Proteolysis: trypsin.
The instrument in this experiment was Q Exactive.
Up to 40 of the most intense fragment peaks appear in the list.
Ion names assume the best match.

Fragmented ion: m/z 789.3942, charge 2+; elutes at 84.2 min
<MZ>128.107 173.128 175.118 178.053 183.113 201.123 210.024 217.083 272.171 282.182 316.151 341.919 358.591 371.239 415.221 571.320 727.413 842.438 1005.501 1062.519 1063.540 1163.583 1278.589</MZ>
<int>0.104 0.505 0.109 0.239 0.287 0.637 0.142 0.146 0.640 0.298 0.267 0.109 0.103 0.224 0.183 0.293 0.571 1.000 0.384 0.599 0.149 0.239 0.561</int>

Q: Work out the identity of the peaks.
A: 842.438 y8, 272.171 y2, 201.123 b2, 1062.519 y10, 727.413 y7, 1278.589 y12, 173.128 a2, 1005.501 y9, 282.182 b3-H2O, 571.320 y5, 183.113 b2-H2O, 316.151 int. TVD, 1163.583 y11, 371.239 y3, 415.221 b4, 217.083 int. DT, 175.118 y1

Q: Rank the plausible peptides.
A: VTVDTGYN(deam)GVAEVPR (99%)